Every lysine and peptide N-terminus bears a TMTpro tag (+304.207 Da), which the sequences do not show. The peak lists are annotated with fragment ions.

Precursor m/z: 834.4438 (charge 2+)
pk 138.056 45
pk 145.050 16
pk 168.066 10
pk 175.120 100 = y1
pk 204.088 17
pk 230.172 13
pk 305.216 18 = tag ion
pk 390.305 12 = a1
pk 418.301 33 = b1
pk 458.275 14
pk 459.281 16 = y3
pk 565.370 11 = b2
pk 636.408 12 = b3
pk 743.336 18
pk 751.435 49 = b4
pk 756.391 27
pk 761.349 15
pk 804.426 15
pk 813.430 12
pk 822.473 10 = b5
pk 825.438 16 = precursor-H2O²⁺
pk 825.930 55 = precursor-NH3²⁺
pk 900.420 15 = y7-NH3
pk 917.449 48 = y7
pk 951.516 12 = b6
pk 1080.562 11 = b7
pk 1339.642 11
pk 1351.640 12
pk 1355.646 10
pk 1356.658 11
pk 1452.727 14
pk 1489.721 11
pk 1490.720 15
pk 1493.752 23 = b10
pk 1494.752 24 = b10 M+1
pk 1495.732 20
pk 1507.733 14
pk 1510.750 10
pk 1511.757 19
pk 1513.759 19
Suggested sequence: LFADAEEEQRR
Estimated probability: 99%
Mods: only the fixed ones | Precursor mass error: +7.9 ppm | Intensity explained: 56% | Order not shown by the fragments: Q9-R10

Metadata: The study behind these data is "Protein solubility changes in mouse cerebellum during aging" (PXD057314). The origin of the sample is Mus musculus. Sample details: run type: fraction series; material: cerebellum; fraction: 64. Digestion was done with trypsin. Fragment spectra were generated by HCD and measured on Orbitrap Exploris 480.